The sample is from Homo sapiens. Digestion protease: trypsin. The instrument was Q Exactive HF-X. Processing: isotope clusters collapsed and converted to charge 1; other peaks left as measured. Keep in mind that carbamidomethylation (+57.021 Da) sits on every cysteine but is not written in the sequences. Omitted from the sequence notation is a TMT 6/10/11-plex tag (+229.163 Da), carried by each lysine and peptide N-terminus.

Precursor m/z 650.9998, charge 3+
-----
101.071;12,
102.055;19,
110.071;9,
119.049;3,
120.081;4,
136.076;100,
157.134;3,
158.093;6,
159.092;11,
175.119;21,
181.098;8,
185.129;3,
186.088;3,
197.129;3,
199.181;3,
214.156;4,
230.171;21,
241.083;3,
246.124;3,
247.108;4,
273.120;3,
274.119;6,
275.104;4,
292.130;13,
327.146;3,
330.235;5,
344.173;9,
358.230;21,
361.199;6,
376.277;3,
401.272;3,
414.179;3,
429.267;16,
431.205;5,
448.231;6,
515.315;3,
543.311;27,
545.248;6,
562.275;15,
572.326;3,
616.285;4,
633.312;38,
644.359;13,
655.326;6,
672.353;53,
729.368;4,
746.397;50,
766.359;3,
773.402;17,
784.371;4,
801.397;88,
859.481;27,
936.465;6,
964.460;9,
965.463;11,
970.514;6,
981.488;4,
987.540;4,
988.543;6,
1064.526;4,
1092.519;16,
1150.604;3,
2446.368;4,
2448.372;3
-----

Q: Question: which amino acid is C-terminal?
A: It is arginine (R).

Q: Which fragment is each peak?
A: 101.071 (Q immonium), 102.055 (E immonium), 136.076 (Y immonium), 157.134 (internal LA-CO), 158.093 (y1-NH3), 159.092 (W immonium), 175.119 (y1), 185.129 (internal LA), 186.088 (internal AN), 230.171 (cleaved tag), 246.124 (internal SW-CO), 273.120 (internal ANS), 274.119 (internal SW), 292.130 (internal YQ), 330.235 (a1), 344.173 (y2-NH3), 358.230 (b1), 361.199 (y2), 401.272 (a2), 429.267 (b2), 431.205 (y3-NH3), 448.231 (y3), 515.315 (a3), 543.311 (b3), 545.248 (y4-NH3), 562.275 (y4), 616.285 (y5-NH3), 633.312 (y5), 644.359 (a4), 655.326 (b4-NH3), 672.353 (b4), 729.368 (y6-NH3), 746.397 (y6), 773.402 (a5), 784.371 (b5-NH3), 801.397 (b5), 859.481 (y7), 936.465 (a6), 964.460 (b6), 970.514 (y8-NH3), 987.540 (y8), 1064.526 (a7), 1092.519 (b7), 1150.604 (y9)

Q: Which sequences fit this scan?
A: QANEEYQILANSWR
Assignment confidence: 99%

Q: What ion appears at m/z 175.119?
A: mz=175.119; ion=y1; description=the last residue (R), charge 1+

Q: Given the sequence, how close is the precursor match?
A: Against the calculated m/z of 651.0006, the error is -1.2 ppm.

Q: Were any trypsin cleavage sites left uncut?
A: No site was missed.

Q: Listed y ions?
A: y1, y2, y3, y4, y5, y6, y7, y8 and y9.